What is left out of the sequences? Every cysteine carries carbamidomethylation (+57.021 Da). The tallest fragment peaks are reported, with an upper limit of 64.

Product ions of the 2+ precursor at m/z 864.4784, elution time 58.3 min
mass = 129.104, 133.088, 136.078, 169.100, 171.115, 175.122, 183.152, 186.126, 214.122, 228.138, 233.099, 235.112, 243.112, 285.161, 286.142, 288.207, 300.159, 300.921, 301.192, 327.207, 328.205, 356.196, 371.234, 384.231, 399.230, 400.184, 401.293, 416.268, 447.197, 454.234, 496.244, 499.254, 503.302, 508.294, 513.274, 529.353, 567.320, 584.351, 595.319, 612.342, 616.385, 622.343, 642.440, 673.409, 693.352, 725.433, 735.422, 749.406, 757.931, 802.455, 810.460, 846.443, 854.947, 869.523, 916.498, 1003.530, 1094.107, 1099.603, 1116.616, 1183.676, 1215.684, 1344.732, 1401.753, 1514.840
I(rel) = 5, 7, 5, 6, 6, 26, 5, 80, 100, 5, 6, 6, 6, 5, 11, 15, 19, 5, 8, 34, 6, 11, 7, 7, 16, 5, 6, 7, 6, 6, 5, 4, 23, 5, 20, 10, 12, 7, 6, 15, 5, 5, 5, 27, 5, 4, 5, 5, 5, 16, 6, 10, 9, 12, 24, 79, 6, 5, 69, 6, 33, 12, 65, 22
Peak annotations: 175.122 (y1); 288.207 (y2); 416.268 (y3); 503.302 (y4); 616.385 (y5); 673.409 (y6); 802.455 (y7); 916.498 (y8); 1003.530 (y9); 1116.616 (y10); 1215.684 (y11); 1344.732 (y12); 1401.753 (y13); 1514.840 (y14); 757.931 (y14²⁺); 214.122 (b2); 327.207 (b3); 384.231 (b4); 513.274 (b5); 612.342 (b6); 725.433 (b7); 749.406 (y14-NH3²⁺); 496.244 (b5-NH3); 595.319 (b6-NH3); 186.126 (a2); 584.351 (a6); 171.115 (int IG); 286.142 (int GEV); 300.159 (int IGE); 399.230 (int VIGE)
Suggested sequence: NVIGEVLSNEGLSQLR
Match confidence: very strong, 99%
Modifications: none
Elemental formula: C73H126N22O26
Explained intensity: 78%
Taxon: Carnobacterium divergens

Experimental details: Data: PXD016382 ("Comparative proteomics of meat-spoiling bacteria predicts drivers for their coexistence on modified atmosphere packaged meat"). Sample details: material: bacterial cells; medium: meat simulation medium; time: exponential growth phase. Digestion was done with trypsin. How were the spectra acquired? On Q Exactive HF-X, using HCD.